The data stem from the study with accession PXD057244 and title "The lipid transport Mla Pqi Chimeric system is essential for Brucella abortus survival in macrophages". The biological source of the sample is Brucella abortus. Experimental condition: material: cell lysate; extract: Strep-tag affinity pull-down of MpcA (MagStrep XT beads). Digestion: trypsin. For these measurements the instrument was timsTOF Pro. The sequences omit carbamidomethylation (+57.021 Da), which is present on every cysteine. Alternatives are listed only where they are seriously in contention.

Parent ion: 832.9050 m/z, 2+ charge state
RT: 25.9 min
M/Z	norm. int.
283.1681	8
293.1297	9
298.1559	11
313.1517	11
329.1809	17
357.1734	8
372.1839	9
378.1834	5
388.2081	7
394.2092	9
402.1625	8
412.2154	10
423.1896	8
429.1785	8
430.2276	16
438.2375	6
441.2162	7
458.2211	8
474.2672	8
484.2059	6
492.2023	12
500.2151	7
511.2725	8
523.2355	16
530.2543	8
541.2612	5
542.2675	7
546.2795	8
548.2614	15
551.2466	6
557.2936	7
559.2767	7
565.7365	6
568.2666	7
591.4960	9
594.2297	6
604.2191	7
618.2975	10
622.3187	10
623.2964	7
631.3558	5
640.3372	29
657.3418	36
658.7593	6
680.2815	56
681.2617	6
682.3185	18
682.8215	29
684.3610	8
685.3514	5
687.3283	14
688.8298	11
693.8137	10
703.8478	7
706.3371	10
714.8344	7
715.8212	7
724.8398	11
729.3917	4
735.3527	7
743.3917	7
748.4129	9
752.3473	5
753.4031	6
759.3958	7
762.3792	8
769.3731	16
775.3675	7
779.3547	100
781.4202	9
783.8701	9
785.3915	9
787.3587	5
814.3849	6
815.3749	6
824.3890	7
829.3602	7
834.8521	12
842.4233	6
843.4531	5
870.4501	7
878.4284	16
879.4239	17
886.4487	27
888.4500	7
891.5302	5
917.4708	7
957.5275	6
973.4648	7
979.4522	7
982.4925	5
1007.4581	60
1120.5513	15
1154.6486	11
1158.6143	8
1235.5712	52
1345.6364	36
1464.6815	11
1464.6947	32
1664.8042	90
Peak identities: y4 (492.2023) | y6 +ST (680.2815) | y7 +V (779.3547) | y8 +V (878.4284) | y9 +E (1007.4581) | y10 +I (1120.5513) | y11 +N(+0.98) (1235.5712) | y11^2 (618.2975) | y12^2 +Q (682.3185) | y13 +T (1464.6815) | b4 (430.2276) | b8 (886.4487) | y12-H2O (1345.6364) | b4-H2O (412.2154) | b6-H2O (640.3372) | b7-H2O (769.3731) | precursor-NH3^2 (824.3890) | int QN(+0.98)I (357.1734) | int TQN(+0.98)I (458.2211) | y12^2 isotope (682.8215) | y8 isotope (879.4239)
Proposed peptides:
  VTTQN(+0.98)IEVVSTDSDR - 99%
Modifications: deamidation on N5
Mass error: +3.2 ppm
Matched intensity: 42%
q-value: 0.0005
Protein: Large ribosomal subunit protein uL3 (rplC, Q57CQ8)
Organism: Brucella abortus
Measured neutral mass: 1663.795 Da
Residues the ladder does not order: V1-T2, S10-T11, D12-R15